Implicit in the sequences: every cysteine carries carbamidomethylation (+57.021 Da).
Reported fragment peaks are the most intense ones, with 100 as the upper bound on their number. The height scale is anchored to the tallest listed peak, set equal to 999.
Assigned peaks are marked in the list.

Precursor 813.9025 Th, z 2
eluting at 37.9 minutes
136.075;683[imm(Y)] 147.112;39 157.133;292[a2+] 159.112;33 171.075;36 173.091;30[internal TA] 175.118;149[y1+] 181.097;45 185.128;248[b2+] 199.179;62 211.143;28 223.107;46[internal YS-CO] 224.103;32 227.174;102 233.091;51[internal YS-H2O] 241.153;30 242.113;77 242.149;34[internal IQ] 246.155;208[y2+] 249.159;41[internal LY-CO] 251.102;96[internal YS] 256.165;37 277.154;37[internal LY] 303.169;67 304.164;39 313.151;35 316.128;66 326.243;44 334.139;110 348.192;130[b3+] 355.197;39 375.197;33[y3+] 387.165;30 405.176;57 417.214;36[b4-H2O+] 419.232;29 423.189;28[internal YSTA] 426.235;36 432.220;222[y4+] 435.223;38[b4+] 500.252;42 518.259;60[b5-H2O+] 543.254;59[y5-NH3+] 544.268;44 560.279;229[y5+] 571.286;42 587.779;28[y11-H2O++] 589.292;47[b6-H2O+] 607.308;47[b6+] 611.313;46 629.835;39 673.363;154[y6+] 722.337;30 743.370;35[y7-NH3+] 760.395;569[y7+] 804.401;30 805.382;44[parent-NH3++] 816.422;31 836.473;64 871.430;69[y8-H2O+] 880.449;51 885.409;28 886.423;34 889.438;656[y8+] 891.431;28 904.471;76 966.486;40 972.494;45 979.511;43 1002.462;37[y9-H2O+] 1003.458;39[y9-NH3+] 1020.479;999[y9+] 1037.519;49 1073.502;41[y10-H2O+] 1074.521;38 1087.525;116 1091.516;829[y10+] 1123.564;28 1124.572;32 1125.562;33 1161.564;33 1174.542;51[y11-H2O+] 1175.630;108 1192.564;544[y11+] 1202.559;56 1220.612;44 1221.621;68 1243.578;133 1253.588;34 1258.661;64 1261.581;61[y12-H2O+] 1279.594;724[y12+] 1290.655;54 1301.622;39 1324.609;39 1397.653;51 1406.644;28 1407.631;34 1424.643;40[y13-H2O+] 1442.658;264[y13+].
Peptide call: ALYSTAMESIQGEAR
Confidence: highly likely
Not ruled out: none in contention
Molecular formula: C68H111N19O25S; Theoretical neutral mass: 1625.7719 Da; Precursor mass error: +11.4 ppm; Share of listed intensity explained: 74%; Cleavages seen: 13 of 14

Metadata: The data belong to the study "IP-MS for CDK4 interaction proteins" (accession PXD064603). Organism: Homo sapiens. Sample conditions: strain: HEK-293T; material: cells; genotype: Flag empty vector; treatment: anti-Flag immunoprecipitation; time: 48 h after transfection; extract: Flag M2-agarose pull-down, SDS-PAGE. Cleavage enzyme: trypsin. The instrument in this experiment was Orbitrap Fusion Lumos; ions were fragmented by HCD.